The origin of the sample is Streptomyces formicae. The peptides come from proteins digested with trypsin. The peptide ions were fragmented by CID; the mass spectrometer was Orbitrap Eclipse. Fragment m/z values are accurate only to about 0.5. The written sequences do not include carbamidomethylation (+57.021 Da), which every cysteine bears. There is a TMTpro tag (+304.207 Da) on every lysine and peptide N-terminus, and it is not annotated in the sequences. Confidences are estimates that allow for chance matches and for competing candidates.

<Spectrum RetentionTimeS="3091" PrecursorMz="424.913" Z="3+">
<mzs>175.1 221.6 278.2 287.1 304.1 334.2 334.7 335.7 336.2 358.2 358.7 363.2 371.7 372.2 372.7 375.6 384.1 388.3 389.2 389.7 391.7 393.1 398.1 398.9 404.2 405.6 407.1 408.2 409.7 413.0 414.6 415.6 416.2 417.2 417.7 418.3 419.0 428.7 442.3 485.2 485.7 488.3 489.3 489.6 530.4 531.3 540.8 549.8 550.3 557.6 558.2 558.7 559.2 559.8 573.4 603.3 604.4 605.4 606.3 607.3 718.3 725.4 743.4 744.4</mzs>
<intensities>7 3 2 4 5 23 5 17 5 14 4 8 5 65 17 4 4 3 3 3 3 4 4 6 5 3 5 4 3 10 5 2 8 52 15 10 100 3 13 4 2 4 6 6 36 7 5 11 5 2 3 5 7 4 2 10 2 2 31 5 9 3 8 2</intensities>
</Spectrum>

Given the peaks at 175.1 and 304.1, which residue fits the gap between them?
The interval measures 129.0 and matches glutamate (E), residue mass 129.0.

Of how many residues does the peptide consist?
8 amino acid residues.

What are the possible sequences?
VSDHILER
Confidence: high

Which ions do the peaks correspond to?
175.1 y1, 304.1 y2, 417.2 y3, 530.4 y4, 334.2 y5++, 391.7 y6++, 606.3 b3, 743.4 b4, 372.2 b4++, 549.8 b7++, 287.1 y2-NH3, 725.4 b4-H2O, 419.0 prec-H2O+++, 531.3 y4 isotope, 607.3 b3 isotope, 744.4 b4 isotope

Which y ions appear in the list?
y1, y2, y3, y4, y5 and y6.

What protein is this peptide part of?
Pyruvate oxidase (KY5_7560c, A0A291QLY8), residues 5 to 12.

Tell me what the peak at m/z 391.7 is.
m/z 391.7 corresponds to y6++, i.e. the last 6 residues (DHILER), charge 2+.

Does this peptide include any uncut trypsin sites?
No site was missed.